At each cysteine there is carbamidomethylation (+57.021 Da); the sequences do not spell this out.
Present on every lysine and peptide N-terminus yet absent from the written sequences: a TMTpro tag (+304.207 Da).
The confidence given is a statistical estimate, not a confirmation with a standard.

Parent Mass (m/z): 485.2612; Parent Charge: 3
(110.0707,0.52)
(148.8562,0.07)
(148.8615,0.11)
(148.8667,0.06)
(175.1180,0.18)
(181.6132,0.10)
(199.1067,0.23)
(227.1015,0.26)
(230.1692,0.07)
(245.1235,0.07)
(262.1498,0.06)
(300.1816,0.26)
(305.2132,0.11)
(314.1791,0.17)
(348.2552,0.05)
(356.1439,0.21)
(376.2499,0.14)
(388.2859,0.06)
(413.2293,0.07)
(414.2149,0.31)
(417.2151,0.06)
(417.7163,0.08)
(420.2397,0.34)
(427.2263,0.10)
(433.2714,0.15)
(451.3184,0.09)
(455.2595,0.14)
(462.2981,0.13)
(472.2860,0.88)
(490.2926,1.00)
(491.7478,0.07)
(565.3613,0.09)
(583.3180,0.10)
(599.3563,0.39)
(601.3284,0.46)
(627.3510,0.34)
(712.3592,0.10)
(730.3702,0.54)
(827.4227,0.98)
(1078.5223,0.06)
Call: AGGHPEEPLSR (0.99)
Modifications: only the fixed ones; Explained intensity: 84%; Cleavages seen: 9 of 10; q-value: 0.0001; From protein: Calcineurin-binding protein cabin-1 (CABIN1, Q9Y6J0); Location: 1832-1842; Order taken from the database: P8-L9
Assignments:
* 110.0707 = Imm-H
* 175.1180 = y1
* 199.1067 = int(PE-CO)
* 227.1015 = int(PE)
* 245.1235 = y2-NH3
* 262.1498 = y2
* 305.2132 = tag ion
* 314.1791 = b4(2+)
* 348.2552 = a1
* 356.1439 = int(PEE)
* 376.2499 = b1
* 414.2149 = y7(2+)
* 427.2263 = b6(2+)
* 433.2714 = b2
* 455.2595 = y4-NH3
* 462.2981 = a3
* 472.2860 = y4
* 490.2926 = b3
* 491.7478 = b7(2+)
* 583.3180 = y5-H2O
* 599.3563 = a4
* 601.3284 = y5
* 627.3510 = b4
* 712.3592 = y6-H2O
* 730.3702 = y6
* 827.4227 = y7
* 1078.5223 = y10

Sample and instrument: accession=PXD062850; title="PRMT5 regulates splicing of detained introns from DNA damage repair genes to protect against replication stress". Taxonomy: Homo sapiens. Sample details: material: Merkel cell carcinoma cells. Digestion: trypsin. MS2 spectra: HCD, acquired on Orbitrap Eclipse.